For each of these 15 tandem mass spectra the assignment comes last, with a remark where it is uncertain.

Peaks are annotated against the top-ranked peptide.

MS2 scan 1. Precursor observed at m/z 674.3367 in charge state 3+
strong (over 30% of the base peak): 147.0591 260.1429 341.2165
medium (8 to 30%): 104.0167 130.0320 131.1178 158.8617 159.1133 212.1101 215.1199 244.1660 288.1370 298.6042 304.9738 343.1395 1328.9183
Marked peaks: 244.1660 [y2], 260.1429 [a2], 288.1370 [b2], 341.2165 [y3]
Candidate: IC[+71.0371]SVC[+71.0371]GTTYHLVFNPPK - 0.60; or another sequence or form - 0.40
Observed mass: 2019.988 Da

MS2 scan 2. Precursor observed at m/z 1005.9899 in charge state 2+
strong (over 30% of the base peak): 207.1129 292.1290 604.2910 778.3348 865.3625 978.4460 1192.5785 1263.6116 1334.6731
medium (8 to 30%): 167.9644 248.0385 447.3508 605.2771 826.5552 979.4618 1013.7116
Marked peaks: 207.1129 [a2], 292.1290 [b3], 604.2910 [y5], 778.3348 [y6], 865.3625 [y7], 978.4460 [y8], 1192.5785 [y10], 1263.6116 [y11], 1334.6731 [y12]
Candidate: SFGLASNAATLISC[+71.0371]PTC[+71.0371]GR - 0.90
Observed mass: 2009.965 Da

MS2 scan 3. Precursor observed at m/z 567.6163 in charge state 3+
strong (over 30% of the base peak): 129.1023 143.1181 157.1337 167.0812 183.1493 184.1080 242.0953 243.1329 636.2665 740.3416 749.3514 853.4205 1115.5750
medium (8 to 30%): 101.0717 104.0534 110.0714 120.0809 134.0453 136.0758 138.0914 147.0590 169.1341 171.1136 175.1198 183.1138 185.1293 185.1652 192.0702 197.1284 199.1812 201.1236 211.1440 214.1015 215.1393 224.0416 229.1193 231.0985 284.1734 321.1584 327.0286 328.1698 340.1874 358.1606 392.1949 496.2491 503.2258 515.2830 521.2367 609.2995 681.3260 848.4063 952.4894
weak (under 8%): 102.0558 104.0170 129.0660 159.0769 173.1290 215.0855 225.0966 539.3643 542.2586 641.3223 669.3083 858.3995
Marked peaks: 102.0558 [imm. E], 104.0534 [imm. M], 110.0714 [imm. H], 129.1023 [y1-H2O], 173.1290 [a2], 183.1138 [b2-H2O], 201.1236 [b2], 321.1584 [y2], 358.1606 [int(IDE)], 392.1949 [y3], 503.2258 [y4-H2O], 521.2367 [y4], 609.2995 [b6], 636.2665 [y5], 740.3416 [b7], 749.3514 [y6], 848.4063 [y7], 853.4205 [b8], 952.4894 [b9]
Candidate: SIAHAEMLVIDEAC[+71.0371]K - 0.90
Observed mass: 1699.827 Da

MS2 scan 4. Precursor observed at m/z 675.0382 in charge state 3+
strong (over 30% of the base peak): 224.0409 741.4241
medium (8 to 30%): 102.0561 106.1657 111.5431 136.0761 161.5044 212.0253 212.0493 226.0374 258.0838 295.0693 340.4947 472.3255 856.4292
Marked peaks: 102.0561 [imm. E], 136.0761 [imm. Y], 472.3255 [y4], 741.4241 [y7], 856.4292 [b8]
Candidate: SYGIHVAQLAELPGDLIAR - 0.60; or another sequence or form - 0.40
Observed mass: 2022.093 Da

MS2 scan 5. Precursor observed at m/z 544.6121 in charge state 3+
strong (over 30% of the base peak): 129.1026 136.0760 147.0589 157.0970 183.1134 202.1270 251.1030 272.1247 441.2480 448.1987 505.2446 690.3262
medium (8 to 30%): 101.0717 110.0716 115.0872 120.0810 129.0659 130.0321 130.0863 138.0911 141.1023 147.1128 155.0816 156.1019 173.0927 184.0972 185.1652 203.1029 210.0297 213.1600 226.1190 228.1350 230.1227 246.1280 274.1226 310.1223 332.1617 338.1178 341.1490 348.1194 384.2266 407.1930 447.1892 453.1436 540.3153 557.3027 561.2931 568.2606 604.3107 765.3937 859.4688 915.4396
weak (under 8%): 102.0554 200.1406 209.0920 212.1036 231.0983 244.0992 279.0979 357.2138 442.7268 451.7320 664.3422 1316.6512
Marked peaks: 101.0717 [imm. Q], 102.0554 [imm. E], 110.0716 [imm. H], 120.0810 [imm. F], 129.1026 [y1-H2O], 130.0863 [y1-NH3], 136.0760 [imm. Y], 147.1128 [y1], 212.1036 [int(GPG)], 384.2266 [y4-CH4SO], 441.2480 [y5-CH4SO], 448.1987 [b3], 505.2446 [y5], 540.3153 [y6-CH4SO], 604.3107 [y6], 690.3262 [b5], 915.4396 [b7]
Candidate: YFHIEPQIVGPGM(+15.99)K - 0.98
Observed mass: 1630.814 Da | Order not fixed by the main ion series: Y1-H3, I4-E5, P6-Q7, G10-M13

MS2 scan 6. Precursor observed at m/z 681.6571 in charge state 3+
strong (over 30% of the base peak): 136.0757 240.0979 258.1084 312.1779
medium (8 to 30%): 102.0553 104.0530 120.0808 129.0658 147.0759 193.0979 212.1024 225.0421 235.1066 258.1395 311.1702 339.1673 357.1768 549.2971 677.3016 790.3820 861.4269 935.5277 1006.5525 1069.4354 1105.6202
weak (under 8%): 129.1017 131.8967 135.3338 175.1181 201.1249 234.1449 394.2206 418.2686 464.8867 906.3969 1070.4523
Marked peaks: 102.0553 [imm. E], 104.0530 [imm. M], 120.0808 [imm. F], 136.0757 [imm. Y], 175.1181 [y1], 201.1249 [int(LS)], 312.1779 [y2], 677.3016 [y5], 790.3820 [y6], 861.4269 [y7], 906.3969 [b7]
Candidate: FENRPMMYIALSYDHR - 0.90
Observed mass: 2041.949 Da | Order not fixed by the main ion series: F1-M7, Y8-I9, S12-D14

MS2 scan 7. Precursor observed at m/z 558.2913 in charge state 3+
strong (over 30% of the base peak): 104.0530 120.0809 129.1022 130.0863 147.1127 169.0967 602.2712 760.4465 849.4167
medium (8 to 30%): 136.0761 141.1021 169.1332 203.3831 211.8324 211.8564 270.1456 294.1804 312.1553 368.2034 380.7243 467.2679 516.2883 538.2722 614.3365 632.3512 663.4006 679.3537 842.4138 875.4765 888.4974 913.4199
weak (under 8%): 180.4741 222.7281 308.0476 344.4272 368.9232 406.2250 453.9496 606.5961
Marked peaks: 104.0530 [imm. M], 120.0809 [imm. F], 129.1022 [y1-H2O], 130.0863 [y1-NH3], 147.1127 [y1], 294.1804 [y2], 312.1553 [int(PVD)], 368.2034 [int(PNR)], 380.7243 [y6 2+], 538.2722 [b6-CH4SO], 602.2712 [b6], 614.3365 [int(PNRVF)], 663.4006 [y5], 679.3537 [int(PVDPNR)], 760.4465 [y6], 849.4167 [b9-CH4SO], 875.4765 [y7], 913.4199 [b9]
Candidate: RPGSM(+15.99)GPVDPNRVFK - 0.90
Observed mass: 1671.852 Da | Order not fixed by the main ion series: R1-G6, P7-V8, N11-V13

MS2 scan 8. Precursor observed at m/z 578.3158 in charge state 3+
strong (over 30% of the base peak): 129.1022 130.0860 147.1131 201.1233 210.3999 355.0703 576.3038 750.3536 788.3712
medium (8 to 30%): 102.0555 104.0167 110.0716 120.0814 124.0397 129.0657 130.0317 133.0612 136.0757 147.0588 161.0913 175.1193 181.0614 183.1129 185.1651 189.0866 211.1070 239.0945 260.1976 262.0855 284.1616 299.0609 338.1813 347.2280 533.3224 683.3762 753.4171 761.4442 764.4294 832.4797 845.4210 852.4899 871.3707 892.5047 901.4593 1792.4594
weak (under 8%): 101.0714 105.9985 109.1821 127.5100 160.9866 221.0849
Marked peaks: 102.0555 [imm. E], 129.1022 [y1-H2O], 130.0860 [y1-NH3], 147.1131 [y1], 347.2280 [y3], 533.3224 [y5], 761.4442 [y7], 788.3712 [b8], 832.4797 [y8], 901.4593 [b9]
Candidate: KVSESAGEIADISVTVK - 0.90
Observed mass: 1731.926 Da | Order not fixed by the main ion series: K1-E8, D11-I12, S13-V14, T15-V16

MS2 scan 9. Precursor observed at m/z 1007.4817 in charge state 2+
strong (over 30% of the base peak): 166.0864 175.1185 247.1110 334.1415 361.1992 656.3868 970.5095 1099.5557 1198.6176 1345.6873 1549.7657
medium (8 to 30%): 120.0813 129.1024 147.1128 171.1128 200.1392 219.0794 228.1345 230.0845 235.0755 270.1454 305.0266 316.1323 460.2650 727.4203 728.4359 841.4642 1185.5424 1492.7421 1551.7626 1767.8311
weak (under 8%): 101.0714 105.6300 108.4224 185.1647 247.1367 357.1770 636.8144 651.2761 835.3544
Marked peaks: 120.0813 [imm. F], 175.1185 [y1], 219.0794 [int(SM)], 235.0755 [int(M(+15.99)S)], 247.1110 [b2], 270.1454 [b3-CH4SO], 316.1323 [b3-H2O], 334.1415 [b3], 361.1992 [y2], 460.2650 [y3], 656.3868 [y5], 727.4203 [y6], 841.4642 [y7], 970.5095 [y8], 1099.5557 [y9], 1198.6176 [y10], 1345.6873 [y11], 1492.7421 [y12], 1549.7657 [y13], 1767.8311 [y15]
Candidate: VM(+15.99)SMGFFVEENAPVVWR - 0.99
Observed mass: 2012.949 Da | Order not fixed by the main ion series: V1-M2, P13-V14

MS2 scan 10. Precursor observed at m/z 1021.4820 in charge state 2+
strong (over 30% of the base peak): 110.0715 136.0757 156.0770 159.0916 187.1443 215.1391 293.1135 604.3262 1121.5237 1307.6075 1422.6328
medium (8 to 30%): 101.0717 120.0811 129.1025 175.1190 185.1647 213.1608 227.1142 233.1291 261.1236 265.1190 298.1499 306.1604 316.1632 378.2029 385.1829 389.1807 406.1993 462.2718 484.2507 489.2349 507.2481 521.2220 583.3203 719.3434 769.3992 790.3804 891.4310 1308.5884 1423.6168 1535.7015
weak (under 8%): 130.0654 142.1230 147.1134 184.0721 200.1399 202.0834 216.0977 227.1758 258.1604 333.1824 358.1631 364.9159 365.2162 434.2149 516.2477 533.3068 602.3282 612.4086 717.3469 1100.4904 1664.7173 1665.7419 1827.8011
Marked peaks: 101.0717 [imm. Q], 136.0757 [imm. Y], 159.0916 [imm. W], 175.1190 [y1], 187.1443 [a2], 215.1391 [b2], 265.1190 [int(YE-CO)], 293.1135 [int(YE)], 306.1604 [y2], 358.1631 [int(ELD)], 378.2029 [b3], 406.1993 [int(IYE)], 434.2149 [y3], 489.2349 [b4-H2O], 507.2481 [b4], 516.2477 [int(LDWT)], 521.2220 [int(YELD)], 602.3282 [b5-H2O], 604.3262 [y5], 717.3469 [b6-H2O], 719.3434 [y6], 790.3804 [y7], 891.4310 [y8], 1121.5237 [y10], 1307.6075 [y11], 1422.6328 [y12], 1535.7015 [y13], 1827.8011 [y15]
Candidate: TIYELDWTETADGLQMR - 0.99
Observed mass: 2040.949 Da | Order not fixed by the main ion series: T1-I2, T8-E9, G13-L14

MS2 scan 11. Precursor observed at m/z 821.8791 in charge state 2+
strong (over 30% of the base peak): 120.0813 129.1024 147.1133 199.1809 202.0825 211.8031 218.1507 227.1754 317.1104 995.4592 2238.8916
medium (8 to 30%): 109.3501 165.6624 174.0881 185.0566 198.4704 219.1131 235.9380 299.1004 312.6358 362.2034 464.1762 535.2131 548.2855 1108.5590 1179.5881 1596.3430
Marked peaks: 120.0813 [imm. F], 129.1024 [y1-H2O], 147.1133 [y1], 174.0881 [a2], 185.0566 [b2-NH3], 202.0825 [b2], 219.1131 [int(FA)], 299.1004 [b3-H2O], 317.1104 [b3], 362.2034 [y3], 464.1762 [b4], 535.2131 [b5], 548.2855 [y4], 995.4592 [y8], 1108.5590 [y9], 1179.5881 [y10]
Candidate: NSDFAITAC[+71.0371]TWTNK - 0.90
Observed mass: 1641.744 Da

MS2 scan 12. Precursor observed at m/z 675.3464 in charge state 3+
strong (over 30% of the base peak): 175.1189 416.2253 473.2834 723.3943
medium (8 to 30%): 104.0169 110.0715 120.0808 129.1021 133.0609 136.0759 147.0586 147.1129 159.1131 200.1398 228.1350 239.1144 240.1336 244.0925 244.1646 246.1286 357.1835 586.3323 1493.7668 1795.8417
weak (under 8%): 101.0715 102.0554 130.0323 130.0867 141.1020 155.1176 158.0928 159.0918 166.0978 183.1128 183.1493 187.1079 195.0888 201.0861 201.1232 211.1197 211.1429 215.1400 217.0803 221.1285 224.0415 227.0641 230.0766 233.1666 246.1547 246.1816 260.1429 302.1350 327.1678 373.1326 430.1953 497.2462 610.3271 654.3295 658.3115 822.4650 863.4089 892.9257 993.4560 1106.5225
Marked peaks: 102.0554 [imm. E], 110.0715 [imm. H], 158.0928 [y1-NH3], 175.1189 [y1], 240.1336 [b3-H2O], 373.1326 [int(NEE)], 416.2253 [y4], 430.1953 [int(SVNE)], 586.3323 [y6], 654.3295 [y12 2+], 723.3943 [y7], 822.4650 [y8], 1493.7668 [y14]
Candidate: GSIC[+71.0371]VSVNEELVHGIPGSR - 0.90
Observed mass: 2023.017 Da

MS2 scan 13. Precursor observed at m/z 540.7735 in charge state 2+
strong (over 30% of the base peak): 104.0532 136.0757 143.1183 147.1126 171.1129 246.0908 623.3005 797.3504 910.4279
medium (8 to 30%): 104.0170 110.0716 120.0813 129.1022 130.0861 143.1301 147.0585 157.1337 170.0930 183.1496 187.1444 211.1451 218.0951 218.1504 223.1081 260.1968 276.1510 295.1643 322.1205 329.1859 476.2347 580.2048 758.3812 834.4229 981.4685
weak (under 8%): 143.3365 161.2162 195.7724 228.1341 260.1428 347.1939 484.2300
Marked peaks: 120.0813 [imm. F], 129.1022 [y1-H2O], 130.0861 [y1-NH3], 143.1183 [a2], 147.1126 [y1], 171.1129 [b2], 218.1504 [y2], 322.1205 [int(C[+71.0371]F)], 329.1859 [y3-H2O], 347.1939 [y3], 476.2347 [y4], 580.2048 [int(C[+71.0371]FEE)], 623.3005 [y5], 797.3504 [y6], 910.4279 [y7], 981.4685 [y8]
Candidate: VAIC[+71.0371]FEEAK - 0.90
Observed mass: 1079.532 Da

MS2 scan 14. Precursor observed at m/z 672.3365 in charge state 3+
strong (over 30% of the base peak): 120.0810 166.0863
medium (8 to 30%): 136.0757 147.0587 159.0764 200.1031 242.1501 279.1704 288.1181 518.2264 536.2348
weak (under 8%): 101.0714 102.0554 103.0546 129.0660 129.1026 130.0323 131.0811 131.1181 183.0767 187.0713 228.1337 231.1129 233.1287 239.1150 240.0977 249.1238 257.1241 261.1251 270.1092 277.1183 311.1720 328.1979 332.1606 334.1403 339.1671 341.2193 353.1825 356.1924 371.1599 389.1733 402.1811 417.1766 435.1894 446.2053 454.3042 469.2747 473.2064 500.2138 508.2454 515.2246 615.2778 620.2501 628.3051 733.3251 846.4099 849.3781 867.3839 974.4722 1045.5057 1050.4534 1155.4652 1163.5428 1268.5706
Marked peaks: 101.0714 [imm. Q], 102.0554 [imm. E], 120.0810 [imm. F], 129.0660 [int(AG)], 131.0811 [a2], 136.0757 [imm. Y], 159.0764 [b2], 166.0863 [y1], 187.0713 [int(GE)], 200.1031 [int(QA)], 228.1337 [int(AGV)], 231.1129 [int(FT-H2O)], 233.1287 [int(PY-CO)], 242.1501 [int(LQ)], 249.1238 [int(FT)], 257.1241 [int(QAG)], 261.1251 [int(PY)], 270.1092 [b3-H2O], 277.1183 [int(EF)], 279.1704 [y2], 288.1181 [b3], 332.1606 [int(PYA)], 334.1403 [int(GEF)], 341.2193 [int(AGVL)], 356.1924 [int(QAGV)], 402.1811 [int(NC[+71.0371]I)], 417.1766 [b4-H2O], 435.1894 [b4], 446.2053 [int(PYAN)], 518.2264 [b5-H2O], 536.2348 [b5], 615.2778 [b6-H2O], 620.2501 [int(PYANC[+71.0371])], 849.3781 [b8-H2O], 867.3839 [b8], 1155.4652 [b10], 1268.5706 [b11]
Candidate: TGEFTPYANC[+71.0371]ILQAGVLF - 0.90
Observed mass: 2013.988 Da

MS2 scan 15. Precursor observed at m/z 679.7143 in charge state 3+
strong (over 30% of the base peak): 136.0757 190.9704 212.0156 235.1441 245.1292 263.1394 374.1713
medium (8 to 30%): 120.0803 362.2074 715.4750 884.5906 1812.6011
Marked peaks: 120.0803 [imm. F], 136.0757 [imm. Y], 235.1441 [a2], 245.1292 [b2-H2O], 263.1394 [b2], 362.2074 [b3], 374.1713 [int(PFE)], 715.4750 [y7]
Candidate: VYVTAPFEVSGTAALTGLIK - 0.60; or another sequence or form - 0.40
Observed mass: 2036.121 Da

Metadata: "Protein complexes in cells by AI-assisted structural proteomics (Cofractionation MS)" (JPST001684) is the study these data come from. The sample was prepared from Bacillus subtilis subsp. subtilis str. 168. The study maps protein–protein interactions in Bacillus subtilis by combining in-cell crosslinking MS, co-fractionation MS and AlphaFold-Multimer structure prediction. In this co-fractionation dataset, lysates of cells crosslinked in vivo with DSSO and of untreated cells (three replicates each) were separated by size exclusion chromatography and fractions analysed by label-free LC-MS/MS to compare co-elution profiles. B. subtilis 168 cells crosslinked in cell with DSSO or untreated, lysed, native size-exclusion co-fractionation, trypsin digestion, C18 cleanup; label-free LC-MS/MS on Q Exactive HF with Ultimate 3000, 90 min gradient; MaxQuant peak lists. Protease: trypsin.